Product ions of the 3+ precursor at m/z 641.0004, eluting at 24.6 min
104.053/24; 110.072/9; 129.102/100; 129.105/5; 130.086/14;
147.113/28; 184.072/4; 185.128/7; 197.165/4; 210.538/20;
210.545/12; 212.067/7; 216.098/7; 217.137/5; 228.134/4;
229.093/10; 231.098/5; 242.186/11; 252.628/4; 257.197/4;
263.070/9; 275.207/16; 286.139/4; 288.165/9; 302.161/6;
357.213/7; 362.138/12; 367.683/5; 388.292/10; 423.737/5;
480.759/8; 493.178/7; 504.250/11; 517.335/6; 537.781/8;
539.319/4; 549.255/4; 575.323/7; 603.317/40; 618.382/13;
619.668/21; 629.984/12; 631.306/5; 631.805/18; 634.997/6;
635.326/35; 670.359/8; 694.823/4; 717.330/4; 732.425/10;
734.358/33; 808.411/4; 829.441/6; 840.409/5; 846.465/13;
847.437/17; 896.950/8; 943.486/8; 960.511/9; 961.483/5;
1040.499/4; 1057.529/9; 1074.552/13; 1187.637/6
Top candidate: KIDM(ox)VMINNNNTELKK
Probability correct: 99%
Molecular formula: C80H141N23O27S2 | Calculated mass: 1919.9809 Da | Mass error: -0.8 ppm | Intensity explained: 79% | Cleavages seen: 15 of 15 | From protein: Oligopeptide-binding protein OppA (oppA, P24141) | Location: 247-262 | Species: Bacillus subtilis
Peak labels:
104.053/24 immonium M; 110.072/9 ?; 129.102/100 y1-18; 129.105/5 ?; 130.086/14 y1-17;
147.113/28 y1; 184.072/4 ?; 185.128/7 ?; 197.165/4 ?; 210.538/20 ?;
210.545/12 ?; 212.067/7 ?; 216.098/7 NT internal; 217.137/5 ?; 228.134/4 IN internal;
229.093/10 NN internal; 231.098/5 TE internal; 242.186/11 b2; 252.628/4 b4^2; 257.197/4 y2-18;
263.070/9 DM(ox) internal; 275.207/16 y2; 286.139/4 ?; 288.165/9 ?; 302.161/6 b5^2;
357.213/7 b3; 362.138/12 DM(ox)V internal; 367.683/5 b6^2; 388.292/10 y3; 423.737/5 y7^2;
480.759/8 y8^2; 493.178/7 DM(ox)VM internal; 504.250/11 b4; 517.335/6 y4; 537.781/8 y9^2;
539.319/4 b5-64; 549.255/4 ?; 575.323/7 a5; 603.317/40 b5; 618.382/13 y5;
619.668/21 precursor-64^3; 629.984/12 ?; 631.306/5 ?; 631.805/18 ?; 634.997/6 precursor-18^3;
635.326/35 precursor-17^3; 670.359/8 b6-64; 694.823/4 ?; 717.330/4 b6-17; 732.425/10 y6;
734.358/33 b6; 808.411/4 y14-64^2; 829.441/6 ?; 840.409/5 y14^2; 846.465/13 y7;
847.437/17 b7; 896.950/8 y15^2; 943.486/8 ?; 960.511/9 y8; 961.483/5 b8;
1040.499/4 ?; 1057.529/9 ?; 1074.552/13 y9; 1187.637/6 y10

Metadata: Species: Bacillus subtilis subsp. subtilis str. 168. Whole-cell crosslinking mass spectrometry maps protein-protein interactions in Bacillus subtilis. Cells were crosslinked in suspension with the cleavable crosslinker DSSO, lysed, and this dataset covers the cell debris (insoluble) proteome, digested, enriched and fractionated by strong cation exchange and peptide size exclusion chromatography. Interactions were used to validate AlphaFold-Multimer structural models. Sample details: strain: 168; material: cell debris (insoluble fraction); treatment: in-cell crosslinking with DSSO; fraction: SCX 14. Enzymatic digestion was performed using trypsin. Mass spectrometer: Q Exactive HF.